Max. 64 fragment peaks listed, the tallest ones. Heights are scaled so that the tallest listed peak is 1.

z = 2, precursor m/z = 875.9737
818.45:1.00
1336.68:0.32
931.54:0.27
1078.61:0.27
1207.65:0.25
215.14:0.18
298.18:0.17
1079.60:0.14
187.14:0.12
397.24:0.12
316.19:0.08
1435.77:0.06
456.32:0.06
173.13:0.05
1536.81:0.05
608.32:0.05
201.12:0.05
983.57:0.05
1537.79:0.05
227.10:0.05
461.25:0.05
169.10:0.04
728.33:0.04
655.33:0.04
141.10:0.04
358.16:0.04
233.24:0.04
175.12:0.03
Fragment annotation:
TV-CO internal: 173.13
y1: 175.12
a2: 187.14
TV internal: 201.12
b2: 215.14
b3-H2O: 298.18
b3: 316.19
VEE internal: 358.16
b4-H2O: 397.24
y4: 461.25
y5: 608.32
b6-H2O: 655.33
y7: 818.45
y8: 931.54
y9: 1078.61
y10: 1207.65
y11: 1336.68
y12: 1435.77
y13: 1536.81
Best match: TLTVEEFLPIFSQAR
Match confidence: 99%
Next best: none in contention
Modified residues: none
Elemental formula: C81H127N19O24
Error: +1.5 ppm
Intensity explained: 86%
Bond coverage: 10 of 14
Observed mass: 1749.933 Da
Residues the ladder does not order: T1-L2, P9-I10, S12-A14

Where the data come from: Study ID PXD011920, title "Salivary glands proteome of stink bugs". Cleaved with trypsin. Acquisition was done on Q Exactive Plus.